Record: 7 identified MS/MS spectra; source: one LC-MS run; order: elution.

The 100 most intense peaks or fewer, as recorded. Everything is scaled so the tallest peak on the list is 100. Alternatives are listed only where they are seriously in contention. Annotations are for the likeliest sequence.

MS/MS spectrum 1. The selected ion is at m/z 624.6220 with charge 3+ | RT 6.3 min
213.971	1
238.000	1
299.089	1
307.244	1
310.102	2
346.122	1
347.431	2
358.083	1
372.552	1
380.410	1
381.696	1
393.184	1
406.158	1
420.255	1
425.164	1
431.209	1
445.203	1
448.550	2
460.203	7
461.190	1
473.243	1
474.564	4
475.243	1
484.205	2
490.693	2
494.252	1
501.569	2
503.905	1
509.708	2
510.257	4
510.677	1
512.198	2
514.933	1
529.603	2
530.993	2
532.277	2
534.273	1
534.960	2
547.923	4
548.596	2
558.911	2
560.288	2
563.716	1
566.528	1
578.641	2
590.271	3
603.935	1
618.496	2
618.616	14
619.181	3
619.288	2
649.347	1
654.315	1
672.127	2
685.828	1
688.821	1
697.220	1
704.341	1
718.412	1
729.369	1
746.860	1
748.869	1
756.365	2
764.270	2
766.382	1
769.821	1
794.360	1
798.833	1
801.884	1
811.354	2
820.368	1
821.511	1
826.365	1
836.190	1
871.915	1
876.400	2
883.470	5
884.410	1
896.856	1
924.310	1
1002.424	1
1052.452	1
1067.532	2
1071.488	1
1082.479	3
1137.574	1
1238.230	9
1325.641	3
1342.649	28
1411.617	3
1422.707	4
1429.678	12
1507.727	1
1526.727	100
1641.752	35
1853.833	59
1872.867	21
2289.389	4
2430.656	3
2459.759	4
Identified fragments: 460.203 y4; 494.252 y8^2; 1342.649 y11; 1429.678 y12; 1526.727 y13; 1641.752 y14; 547.923 y14^3; 871.915 y15^2; 346.122 b3; 1325.641 y11-NH3; 425.164 b4-H2O; 512.198 b5-H2O; 746.860 b13-NH3^2; 618.616 prec-H2O^3
Proposed peptide: ETDPSPEERDKKPQES
Posterior probability: 0.90
Formula: C76H122N22O33
Bonds covered: 7 of 15
From protein: Band 4.1-like protein 1 (Epb41l1, Q9Z2H5)
Organism: Mus musculus

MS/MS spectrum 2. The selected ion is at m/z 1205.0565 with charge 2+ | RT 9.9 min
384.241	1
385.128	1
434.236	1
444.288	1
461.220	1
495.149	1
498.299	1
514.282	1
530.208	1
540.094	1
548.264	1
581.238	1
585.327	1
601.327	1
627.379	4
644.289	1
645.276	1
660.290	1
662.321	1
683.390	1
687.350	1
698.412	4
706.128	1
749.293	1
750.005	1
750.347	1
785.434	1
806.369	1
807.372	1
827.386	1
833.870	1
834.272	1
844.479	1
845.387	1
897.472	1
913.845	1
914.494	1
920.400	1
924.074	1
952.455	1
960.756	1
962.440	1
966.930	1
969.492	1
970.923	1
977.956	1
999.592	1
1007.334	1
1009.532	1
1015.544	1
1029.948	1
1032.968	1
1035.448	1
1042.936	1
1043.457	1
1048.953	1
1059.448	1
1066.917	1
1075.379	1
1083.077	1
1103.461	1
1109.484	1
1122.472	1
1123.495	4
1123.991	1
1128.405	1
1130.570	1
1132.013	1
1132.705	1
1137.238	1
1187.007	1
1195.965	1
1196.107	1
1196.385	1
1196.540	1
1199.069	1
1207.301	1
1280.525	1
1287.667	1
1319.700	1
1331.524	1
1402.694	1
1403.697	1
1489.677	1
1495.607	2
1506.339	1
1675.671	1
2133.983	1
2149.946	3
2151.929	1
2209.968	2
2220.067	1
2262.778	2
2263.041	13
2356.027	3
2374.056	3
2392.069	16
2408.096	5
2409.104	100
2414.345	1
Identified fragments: 548.264 y5; 806.369 y8; 920.400 y9; 1122.472 y11; 1280.525 y13; 1495.607 y15; 627.379 b6; 698.412 b7; 785.434 b8; 914.494 b9; 1015.544 b10; 1287.667 b13; 1402.694 b14; 1489.677 b15; 2149.946 b22; 2263.041 b23; 1132.013 b23^2; 644.289 y6-H2O; 645.276 y6-NH3; 897.472 b9-NH3; 1123.495 b23-NH3^2; 1196.540 prec-NH3^2; 2409.104 prec; 807.372 y8+i; 1123.991 b23-NH3^2+i; 1403.697 b14+i
Proposed peptide: SINKALASETNGTDSNGSNSSNIQ
Posterior probability: 0.90
Formula: C94H157N31O43
Bonds covered: 13 of 23
From protein: Protein phosphatase 3 catalytic subunit alpha (Ppp3ca, P63328)
Organism: Mus musculus

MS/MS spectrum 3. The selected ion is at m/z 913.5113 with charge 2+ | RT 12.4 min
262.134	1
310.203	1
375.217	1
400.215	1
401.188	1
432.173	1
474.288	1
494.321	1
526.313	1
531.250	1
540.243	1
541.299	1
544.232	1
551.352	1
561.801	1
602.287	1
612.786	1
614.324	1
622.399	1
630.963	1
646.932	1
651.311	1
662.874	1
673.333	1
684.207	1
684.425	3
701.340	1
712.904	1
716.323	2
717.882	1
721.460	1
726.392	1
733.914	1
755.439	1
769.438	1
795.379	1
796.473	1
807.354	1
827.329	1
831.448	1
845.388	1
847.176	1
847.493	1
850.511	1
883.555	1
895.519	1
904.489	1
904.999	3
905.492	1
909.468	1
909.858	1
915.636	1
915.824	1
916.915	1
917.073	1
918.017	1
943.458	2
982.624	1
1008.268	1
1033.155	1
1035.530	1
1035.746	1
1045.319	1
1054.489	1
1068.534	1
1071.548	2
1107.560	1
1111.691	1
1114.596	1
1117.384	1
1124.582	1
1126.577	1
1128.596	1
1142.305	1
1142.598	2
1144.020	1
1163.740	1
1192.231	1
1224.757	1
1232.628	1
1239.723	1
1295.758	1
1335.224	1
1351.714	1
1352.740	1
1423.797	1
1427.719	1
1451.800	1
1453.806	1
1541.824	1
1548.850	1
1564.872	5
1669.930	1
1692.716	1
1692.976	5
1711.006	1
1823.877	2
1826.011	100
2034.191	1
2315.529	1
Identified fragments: 262.134 y2; 375.217 y3; 474.288 y4; 684.425 y6; 883.555 y8; 982.624 y9; 1295.758 y12; 1541.824 y14; 1669.930 y15; 400.215 b4; 531.250 b5; 602.287 b6; 716.323 b7; 943.458 b9; 1071.548 b10; 1142.598 b11; 1352.740 b13; 1451.800 b14; 726.392 b14^2; 1564.872 b15; 1692.976 b16; 1124.582 b11-H2O; 717.882 b14-NH3^2; 1114.596 a11; 1423.797 a14; 904.489 prec-H2O^2; 904.999 prec-NH3^2; 1826.011 prec
Proposed peptide: VGKDMANQVKAPLVLKD
Posterior probability: 0.99
Formula: C80H140N22O24S
Bonds covered: 14 of 16
From protein: Parkinson disease protein 7 homolog (Park7, Q99LX0)
Organism: Mus musculus

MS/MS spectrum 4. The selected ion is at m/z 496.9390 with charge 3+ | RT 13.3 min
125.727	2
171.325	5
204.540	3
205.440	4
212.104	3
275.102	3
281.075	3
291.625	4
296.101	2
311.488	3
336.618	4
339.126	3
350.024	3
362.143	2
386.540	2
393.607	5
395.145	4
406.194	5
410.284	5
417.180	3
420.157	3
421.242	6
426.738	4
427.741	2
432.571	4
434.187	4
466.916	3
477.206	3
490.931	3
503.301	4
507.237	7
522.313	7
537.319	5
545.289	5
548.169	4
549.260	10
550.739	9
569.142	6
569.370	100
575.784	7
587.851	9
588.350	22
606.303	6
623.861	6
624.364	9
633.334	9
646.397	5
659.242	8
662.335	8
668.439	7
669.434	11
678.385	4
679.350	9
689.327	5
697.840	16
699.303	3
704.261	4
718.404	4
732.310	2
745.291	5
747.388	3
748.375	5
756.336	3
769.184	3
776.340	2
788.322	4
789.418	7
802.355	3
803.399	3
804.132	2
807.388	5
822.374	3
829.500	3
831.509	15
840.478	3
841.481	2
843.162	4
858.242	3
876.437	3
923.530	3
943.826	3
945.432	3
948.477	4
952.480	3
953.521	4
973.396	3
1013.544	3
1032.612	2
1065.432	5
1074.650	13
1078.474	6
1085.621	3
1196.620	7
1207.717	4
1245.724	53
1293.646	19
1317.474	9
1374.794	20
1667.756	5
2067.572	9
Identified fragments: 569.370 y5; 668.439 y6; 831.509 y7; 537.319 y10^2; 587.851 y11^2; 1245.724 y12; 1374.794 y13; 679.350 b13^2; 490.931 prec-H2O^3
Proposed peptide: NEATGGKYVPRAIL
Posterior probability: 0.99
Formula: C66H109N19O20
Bonds covered: 8 of 13
From protein: Tubulin beta-5 chain (Tubb5, P99024)
Organism: Mus musculus

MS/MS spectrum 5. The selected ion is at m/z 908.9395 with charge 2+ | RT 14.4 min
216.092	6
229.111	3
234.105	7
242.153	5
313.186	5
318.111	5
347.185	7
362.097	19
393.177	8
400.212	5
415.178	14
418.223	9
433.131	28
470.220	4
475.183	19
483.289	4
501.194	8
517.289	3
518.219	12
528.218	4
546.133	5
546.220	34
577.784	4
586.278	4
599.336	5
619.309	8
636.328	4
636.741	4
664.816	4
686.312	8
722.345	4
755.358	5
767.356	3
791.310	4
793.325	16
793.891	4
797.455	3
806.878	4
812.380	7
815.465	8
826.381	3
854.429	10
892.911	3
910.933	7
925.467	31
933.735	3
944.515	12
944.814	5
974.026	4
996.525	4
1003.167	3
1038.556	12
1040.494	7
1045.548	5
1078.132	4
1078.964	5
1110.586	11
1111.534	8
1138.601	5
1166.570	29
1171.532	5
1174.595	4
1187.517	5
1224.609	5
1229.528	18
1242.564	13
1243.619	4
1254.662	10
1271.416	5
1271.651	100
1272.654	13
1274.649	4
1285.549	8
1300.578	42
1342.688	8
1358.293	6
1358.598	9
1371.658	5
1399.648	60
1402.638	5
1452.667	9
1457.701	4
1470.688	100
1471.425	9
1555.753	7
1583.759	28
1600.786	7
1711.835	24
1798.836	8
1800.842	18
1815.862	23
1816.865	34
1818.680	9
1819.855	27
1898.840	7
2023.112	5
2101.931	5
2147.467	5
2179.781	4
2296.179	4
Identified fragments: 234.105 y2; 347.185 y3; 418.223 y4; 517.289 y5; 815.465 y8; 944.515 y9; 1045.548 y10; 1174.595 y11; 1271.651 y12; 636.328 y12^2; 1342.688 y13; 1457.701 y14; 475.183 b4; 546.220 b5; 1229.528 b11; 1300.578 b12; 1399.648 b13; 1470.688 b14; 1583.759 b15; 1711.835 b16; 216.092 y2-H2O; 400.212 y4-H2O; 797.455 y8-H2O; 528.218 b5-H2O; 1452.667 b14-H2O; 1816.865 prec; 313.186 int AIQ; 318.111 int MDA; 362.097 int DMD; 1272.654 y12+i
Proposed peptide: IDMDAPETERAAVAIQS
Posterior probability: 0.99
Formula: C75H125N21O29S
Bonds covered: 13 of 16

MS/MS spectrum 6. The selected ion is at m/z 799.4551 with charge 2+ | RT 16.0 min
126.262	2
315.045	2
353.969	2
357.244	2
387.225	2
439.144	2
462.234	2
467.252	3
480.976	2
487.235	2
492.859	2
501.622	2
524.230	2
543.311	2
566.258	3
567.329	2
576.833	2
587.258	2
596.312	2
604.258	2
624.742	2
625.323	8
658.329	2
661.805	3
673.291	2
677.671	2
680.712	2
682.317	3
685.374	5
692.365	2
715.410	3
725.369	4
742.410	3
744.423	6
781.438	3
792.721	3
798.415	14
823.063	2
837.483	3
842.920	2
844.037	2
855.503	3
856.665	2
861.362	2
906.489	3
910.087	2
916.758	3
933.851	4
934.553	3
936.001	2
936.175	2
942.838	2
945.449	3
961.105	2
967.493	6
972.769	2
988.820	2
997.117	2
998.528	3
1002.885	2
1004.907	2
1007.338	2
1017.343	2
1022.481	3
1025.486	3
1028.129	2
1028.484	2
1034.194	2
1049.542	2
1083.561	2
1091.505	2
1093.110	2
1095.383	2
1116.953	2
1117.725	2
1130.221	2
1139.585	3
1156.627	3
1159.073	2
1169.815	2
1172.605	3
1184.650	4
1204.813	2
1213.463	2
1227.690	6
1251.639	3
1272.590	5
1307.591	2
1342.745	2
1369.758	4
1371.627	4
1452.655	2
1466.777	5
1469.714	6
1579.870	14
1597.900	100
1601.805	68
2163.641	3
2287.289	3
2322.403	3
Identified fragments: 357.244 y3; 543.311 y5; 1227.690 y13; 742.410 b8; 855.503 b9; 1184.650 b12; 1369.758 b14; 685.374 b14^2; 576.833 y12-H2O^2; 467.252 b5-H2O; 625.323 b7-H2O; 725.369 b8-NH3; 837.483 b9-H2O; 1597.900 prec
Proposed peptide: EKLGGSAVISLEGKPL
Posterior probability: 0.90
Formula: C71H124N18O23
Bonds covered: 7 of 15
From protein: Cofilin-1 (Cfl1, P18760)
Organism: Mus musculus

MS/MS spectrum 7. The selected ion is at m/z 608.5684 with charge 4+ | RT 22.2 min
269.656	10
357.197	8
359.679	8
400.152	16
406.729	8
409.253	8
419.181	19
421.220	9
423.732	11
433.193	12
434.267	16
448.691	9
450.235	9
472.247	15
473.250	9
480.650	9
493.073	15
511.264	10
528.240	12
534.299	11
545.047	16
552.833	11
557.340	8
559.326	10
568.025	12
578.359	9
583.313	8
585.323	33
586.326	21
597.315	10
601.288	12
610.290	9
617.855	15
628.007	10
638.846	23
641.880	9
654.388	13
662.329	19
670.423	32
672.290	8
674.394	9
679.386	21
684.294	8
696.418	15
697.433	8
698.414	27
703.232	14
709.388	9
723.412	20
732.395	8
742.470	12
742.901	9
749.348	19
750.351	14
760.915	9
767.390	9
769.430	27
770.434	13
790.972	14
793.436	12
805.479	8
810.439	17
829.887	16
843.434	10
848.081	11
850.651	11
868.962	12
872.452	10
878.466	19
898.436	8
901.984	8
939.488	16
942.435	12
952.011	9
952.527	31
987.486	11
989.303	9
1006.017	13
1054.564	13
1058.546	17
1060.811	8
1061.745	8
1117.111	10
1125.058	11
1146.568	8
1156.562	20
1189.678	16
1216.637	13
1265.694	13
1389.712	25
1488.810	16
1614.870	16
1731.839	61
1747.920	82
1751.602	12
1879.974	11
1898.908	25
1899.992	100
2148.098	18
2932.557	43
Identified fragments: 723.412 y5; 810.439 y6; 939.488 y7; 638.846 y10^2; 1488.810 y12; 901.984 y15^2; 1899.992 y16; 709.388 y18^3; 419.181 b4; 793.436 y6-NH3; 1054.564 y18-H2O^2
Proposed peptide: VCCLLPAGWVLSHLESYKKRE
Posterior probability: 0.90
Formula: C110H175N29O29S2
Bonds covered: 9 of 20
From protein: Cytochrome c oxidase subunit 8A, mitochondrial (Cox8a, Q64445)
Organism: Mus musculus

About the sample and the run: The material is from Mus musculus. Neuropeptides in the extracellular space of mouse primary somatosensory cortex were sampled in vivo with a membrane-free silicon nanodialysis probe and analysed by LC-MS (DDA-PASEF discovery, PRM-PASEF targeted). Somatosensory cortex tissue extracts were analysed by DDA to build a spectral library and to compare peptides with local mRNA expression. No protease digestion was performed before the peptides were measured. The instrument was timsTOF Pro.